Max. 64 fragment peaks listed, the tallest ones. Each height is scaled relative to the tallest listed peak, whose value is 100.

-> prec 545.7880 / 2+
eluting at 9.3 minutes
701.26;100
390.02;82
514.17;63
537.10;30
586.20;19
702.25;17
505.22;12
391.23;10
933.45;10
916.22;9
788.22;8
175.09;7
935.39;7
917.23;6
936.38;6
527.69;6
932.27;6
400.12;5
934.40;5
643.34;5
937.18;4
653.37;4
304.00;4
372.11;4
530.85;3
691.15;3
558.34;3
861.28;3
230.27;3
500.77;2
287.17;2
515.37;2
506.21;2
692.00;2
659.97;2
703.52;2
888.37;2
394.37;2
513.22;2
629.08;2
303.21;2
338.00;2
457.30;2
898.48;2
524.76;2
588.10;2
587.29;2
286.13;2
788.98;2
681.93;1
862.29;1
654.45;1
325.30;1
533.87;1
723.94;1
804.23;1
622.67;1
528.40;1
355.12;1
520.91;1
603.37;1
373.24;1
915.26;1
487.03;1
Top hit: [TMT6plex]-GLGEDSQR (firm)
Theoretical neutral mass: 1089.5617 Da | Precursor mass error: -0.3 ppm | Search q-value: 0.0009 | Protein's organism: Mus musculus | Observed mass: 1089.561 Da
Fragment ions:
701.26;100 b5
390.02;82 y3
514.17;63 ?
537.10;30 ?
586.20;19 b4
702.25;17 b5 isotope
505.22;12 y4
391.23;10 ?
933.45;10 ?
916.22;9 b7
788.22;8 b6
175.09;7 y1
935.39;7 ?
917.23;6 b7 isotope
936.38;6 ?
527.69;6 ?
932.27;6 ?
400.12;5 b2
934.40;5 ?
643.34;5 ?
937.18;4 ?
653.37;4 ?
304.00;4 ?
372.11;4 ?
530.85;3 ?
691.15;3 y6
558.34;3 ?
861.28;3 ?
230.27;3 ?
500.77;2 ?
287.17;2 b1
515.37;2 ?
506.21;2 y4 isotope
692.00;2 ?
659.97;2 ?
703.52;2 ?
888.37;2 a7
394.37;2 ?
513.22;2 ?
629.08;2 ?
303.21;2 ?
338.00;2 ?
457.30;2 ?
898.48;2 ?
524.76;2 ?
588.10;2 ?
587.29;2 b4 isotope
286.13;2 ?
788.98;2 ?
681.93;1 ?
862.29;1 ?
654.45;1 ?
325.30;1 ?
533.87;1 ?
723.94;1 ?
804.23;1 ?
622.67;1 ?
528.40;1 ?
355.12;1 ?
520.91;1 ?
603.37;1 ?
373.24;1 ?
915.26;1 ?
487.03;1 ?

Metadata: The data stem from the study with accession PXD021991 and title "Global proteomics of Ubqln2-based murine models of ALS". Species in the dataset: Homo sapiens and Mus musculus. The study asks how loss or mutation of the proteasome shuttle UBQLN2, linked to familial ALS/FTD, changes the proteome of mouse neural tissue. This dataset is one TMT10-plex of hippocampus from Ubqln2 knockout and wild-type littermate male mice. It was split into 12 high-pH reversed-phase fractions, each analysed by SPS-MS3. Experimental condition: material: hippocampus; tmt channels: Ubqln2 knockout and wild type littermates mixed; method: TMT10-plex SPS-MS3, Orbitrap Fusion; fraction: 7. Protease for the digest: trypsin. Note that fragmentation was by CID. MS2 resolution: low (0.5 m/z tolerance).